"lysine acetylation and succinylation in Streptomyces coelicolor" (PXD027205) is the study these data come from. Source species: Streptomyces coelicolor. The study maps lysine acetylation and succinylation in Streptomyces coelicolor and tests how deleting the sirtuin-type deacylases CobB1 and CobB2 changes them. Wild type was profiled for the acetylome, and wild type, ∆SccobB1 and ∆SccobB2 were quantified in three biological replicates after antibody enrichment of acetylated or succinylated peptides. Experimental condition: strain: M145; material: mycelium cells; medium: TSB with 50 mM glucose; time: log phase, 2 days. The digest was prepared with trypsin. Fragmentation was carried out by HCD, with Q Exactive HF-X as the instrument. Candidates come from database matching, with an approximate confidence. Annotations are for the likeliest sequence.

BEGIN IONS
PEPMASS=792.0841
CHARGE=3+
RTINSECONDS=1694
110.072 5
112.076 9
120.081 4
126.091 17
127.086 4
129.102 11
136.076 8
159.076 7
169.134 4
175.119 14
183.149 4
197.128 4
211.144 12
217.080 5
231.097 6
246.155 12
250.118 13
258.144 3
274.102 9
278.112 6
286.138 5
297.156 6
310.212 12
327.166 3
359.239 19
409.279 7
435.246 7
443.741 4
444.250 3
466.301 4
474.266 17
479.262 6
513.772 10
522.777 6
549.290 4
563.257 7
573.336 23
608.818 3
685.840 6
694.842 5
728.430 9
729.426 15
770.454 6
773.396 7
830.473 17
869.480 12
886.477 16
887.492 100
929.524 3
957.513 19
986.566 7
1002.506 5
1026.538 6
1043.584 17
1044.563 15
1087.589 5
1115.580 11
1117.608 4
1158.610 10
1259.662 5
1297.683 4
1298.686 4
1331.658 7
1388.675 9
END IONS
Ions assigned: 136.076 Imm-Y, 159.076 int. AS, 175.119 y1, 183.149 int. PL-CO, 211.144 int. PL, 217.080 int. TD, 246.155 y2, 250.118 a2, 258.144 int. TK[Formyl], 274.102 int. TDG, 278.112 b2, 359.239 y3, 435.246 y8-H2O 2+, 443.741 b7 2+, 444.250 y8 2+, 474.266 y4, 479.262 b8 2+, 513.772 b9-H2O 2+, 522.777 b9 2+, 549.290 b10-H2O 2+, 563.257 b4, 573.336 y5, 608.818 b11 2+, 685.840 b13-H2O 2+, 694.842 b13 2+, 729.426 y6, 773.396 b6, 830.473 y7, 869.480 y8-H2O, 886.477 b7, 887.492 y8, 929.524 a8, 957.513 b8, 986.566 y9, 1026.538 b9-H2O, 1043.584 y10, 1087.589 a10, 1115.580 b10, 1158.610 y11, 1259.662 y12, 1331.658 b12, 1388.675 b13
Best hit: NYERPLLASATDGVGTK[Formyl]VDIAR
Confidence: probable
Modified residues: formylation on K17 | Elemental formula: C102H168N30O35 | Monoisotopic mass: 2373.2288 Da | Mass error: +0.7 ppm | Cleavages seen: 18 of 21 | Organism: Streptomyces coelicolor